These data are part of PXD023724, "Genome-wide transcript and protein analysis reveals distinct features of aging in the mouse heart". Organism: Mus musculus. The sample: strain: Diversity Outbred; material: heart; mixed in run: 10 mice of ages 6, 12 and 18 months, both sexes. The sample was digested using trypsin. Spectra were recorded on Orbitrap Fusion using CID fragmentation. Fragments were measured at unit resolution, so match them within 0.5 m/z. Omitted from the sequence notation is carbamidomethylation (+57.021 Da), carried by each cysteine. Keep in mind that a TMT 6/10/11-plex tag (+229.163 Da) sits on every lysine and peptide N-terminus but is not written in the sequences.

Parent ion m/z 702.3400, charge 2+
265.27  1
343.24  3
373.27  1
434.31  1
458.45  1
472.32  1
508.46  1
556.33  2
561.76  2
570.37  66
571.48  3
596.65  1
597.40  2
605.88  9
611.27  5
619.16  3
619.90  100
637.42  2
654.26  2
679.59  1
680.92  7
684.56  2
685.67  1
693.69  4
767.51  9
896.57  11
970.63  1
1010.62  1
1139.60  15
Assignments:
265.27 y2
434.31 b2
597.40 b3
637.42 y5
693.69 p-H2O(2+)
767.51 b5
896.57 b6
1010.62 b7
1139.60 b8
Ranking:
- GM(+15.99)YGIENEVF, probability 99%
Calculated mass: 1402.6642 Da; Bond coverage: 6 of 9; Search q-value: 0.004; Precursor neutral mass: 1402.665 Da; Cleavage: one end was not made by the enzyme; Order not fixed by the main ion series: G1-M2, G4-I5, V9-F10